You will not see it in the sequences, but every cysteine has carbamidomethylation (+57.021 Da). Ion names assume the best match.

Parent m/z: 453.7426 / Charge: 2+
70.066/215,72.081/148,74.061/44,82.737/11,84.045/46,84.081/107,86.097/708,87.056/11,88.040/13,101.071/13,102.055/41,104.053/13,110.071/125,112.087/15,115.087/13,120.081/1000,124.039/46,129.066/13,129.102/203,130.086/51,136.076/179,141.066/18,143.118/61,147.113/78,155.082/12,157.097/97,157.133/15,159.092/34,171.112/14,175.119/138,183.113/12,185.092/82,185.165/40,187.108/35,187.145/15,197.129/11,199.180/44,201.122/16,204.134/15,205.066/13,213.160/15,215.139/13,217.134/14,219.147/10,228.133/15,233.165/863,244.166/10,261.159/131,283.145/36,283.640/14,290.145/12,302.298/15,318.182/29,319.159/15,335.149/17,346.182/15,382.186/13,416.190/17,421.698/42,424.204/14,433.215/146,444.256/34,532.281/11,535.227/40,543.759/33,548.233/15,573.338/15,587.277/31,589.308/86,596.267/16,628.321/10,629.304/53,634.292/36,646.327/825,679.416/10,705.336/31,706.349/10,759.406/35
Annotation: [(120.08, "immonium F"), (233.17, "a2+"), (646.33, "y7+"), (86.10, "immonium L/I"), (129.10, "GV-CO internal"), (72.08, "immonium V"), (433.22, "y4+"), (175.12, "y1+"), (261.16, "b2+"), (157.10, "GV internal"), (589.31, "y6+"), (143.12, "LG-CO internal"), (629.30, "y7-NH3+"), (759.41, "y8+"), (187.11, "VS internal"), (318.18, "b3+"), (416.19, "y4-NH3+"), (346.18, "y3+"), (228.13, "LGG internal"), (112.09, "immonium R-NH3"), (171.11, "LG internal"), (87.06, "immonium N"), (532.28, "y5+"), (628.32, "y7-H2O+")]
Putative peptide: FLGGVSGNR (prob. 99%)
Formula: C39H63N13O12
Mass error: -1.4 ppm
Matched intensity: 72%
Cleavages seen: 7 of 8

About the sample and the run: The digest was prepared with trypsin.